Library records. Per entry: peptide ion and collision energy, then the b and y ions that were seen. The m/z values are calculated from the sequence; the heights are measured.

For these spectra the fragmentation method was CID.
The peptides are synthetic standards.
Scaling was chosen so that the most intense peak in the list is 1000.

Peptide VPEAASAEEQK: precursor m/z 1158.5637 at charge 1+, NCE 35
peak(397.208, 40) (b4)
peak(404.214, 60) (y3)
peak(468.245, 80) (b5)
peak(533.257, 110) (y4)
peak(555.277, 30) (b6)
peak(604.294, 240) (y5)
peak(626.314, 230) (b7)
peak(691.326, 510) (y6)
peak(755.357, 420) (b8)
peak(762.363, 340) (y7)
peak(833.400, 1000) (y8)
peak(884.400, 710) (b9)
peak(962.443, 430) (y9)
peak(1012.458, 710) (b10)
peak(1059.495, 500) (y10)

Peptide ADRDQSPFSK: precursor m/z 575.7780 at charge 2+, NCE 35
peak(234.145, 220) (y2)
peak(293.633, 60) (b5²⁺)
peak(343.172, 40) (b3)
peak(381.213, 60) (y3)
peak(385.675, 70) (b7²⁺)
peak(404.695, 30) (y7²⁺)
peak(458.199, 470) (b4)
peak(459.209, 110) (b8²⁺)
peak(478.266, 390) (y4)
peak(482.746, 1000) (y8²⁺)
peak(502.725, 50) (b9²⁺)
peak(540.259, 40) (y9²⁺)
peak(565.298, 120) (y5)
peak(586.258, 110) (b5)
peak(673.290, 520) (b6)
peak(693.357, 220) (y6)
peak(770.343, 30) (b7)
peak(808.384, 80) (y7)
peak(917.411, 640) (b8)
peak(1004.443, 320) (b9)

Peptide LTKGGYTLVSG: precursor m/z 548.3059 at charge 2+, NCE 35
peak(163.071, 120) (y2)
peak(215.139, 60) (b2)
peak(229.142, 50) (b5²⁺)
peak(262.140, 100) (y3)
peak(343.234, 110) (b3)
peak(375.224, 40) (y4)
peak(400.255, 20) (b4)
peak(417.740, 170) (b8²⁺)
peak(441.240, 20) (y9²⁺)
peak(457.277, 50) (b5)
peak(467.274, 520) (b9²⁺)
peak(476.271, 80) (y5)
peak(491.764, 60) (y10²⁺)
peak(510.790, 780) (b10²⁺)
peak(620.340, 160) (b6)
peak(639.335, 40) (y6)
peak(696.356, 20) (y7)
peak(721.388, 130) (b7)
peak(753.378, 170) (y8)
peak(834.472, 550) (b8)
peak(881.473, 130) (y9)
peak(933.540, 1000) (b9)
peak(982.520, 20) (y10)

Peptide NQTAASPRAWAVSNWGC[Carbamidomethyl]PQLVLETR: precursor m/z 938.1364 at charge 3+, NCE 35
peak(276.167, 50) (y2)
peak(344.156, 20) (b3)
peak(405.209, 110) (y3)
peak(415.194, 20) (b4)
peak(478.282, 140) (y8²⁺)
peak(486.231, 30) (b5)
peak(518.293, 450) (y4)
peak(542.270, 20) (b10²⁺)
peak(558.298, 80) (y9²⁺)
peak(573.263, 40) (b6)
peak(577.789, 50) (b11²⁺)
peak(586.808, 10) (y10²⁺)
peak(617.362, 200) (y5)
peak(627.323, 90) (b12²⁺)
peak(670.315, 30) (b7)
peak(670.839, 30) (b13²⁺)
peak(679.848, 130) (y11²⁺)
peak(727.860, 110) (b14²⁺)
peak(730.446, 120) (y6)
peak(736.869, 120) (y12²⁺)
peak(780.385, 200) (y13²⁺)
peak(820.900, 660) (b15²⁺)
peak(826.417, 50) (b8)
peak(829.920, 90) (y14²⁺)
peak(849.411, 180) (b16²⁺)
peak(858.504, 70) (y7)
peak(865.438, 90) (y15²⁺)
peak(897.454, 80) (b9)
peak(929.426, 110) (b17²⁺)
peak(955.557, 1000) (y8)
peak(958.478, 40) (y16²⁺)
peak(977.952, 20) (b18²⁺)
peak(1041.982, 40) (b19²⁺)
peak(1072.047, 30) (y18²⁺)
peak(1083.533, 100) (b10)
peak(1098.524, 190) (b20²⁺)
peak(1115.588, 310) (y9)
peak(1120.573, 280) (y19²⁺)
peak(1148.058, 610) (b21²⁺)
peak(1154.570, 100) (b11)
peak(1164.089, 270) (y20²⁺)
peak(1172.609, 830) (y10)
peak(1199.608, 510) (y21²⁺)
peak(1204.600, 250) (b22²⁺)
peak(1235.126, 480) (y22²⁺)
peak(1253.639, 230) (b12)
peak(1269.121, 140) (b23²⁺)
peak(1285.650, 580) (y23²⁺)
peak(1319.645, 60) (b24²⁺)
peak(1340.671, 70) (b13)
peak(1358.688, 120) (y11)
peak(1454.714, 80) (b14)
peak(1472.731, 50) (y12)
peak(1559.763, 80) (y13)
peak(1640.793, 10) (b15)
peak(1697.814, 20) (b16)
peak(1729.869, 10) (y15)
peak(1857.845, 30) (b17)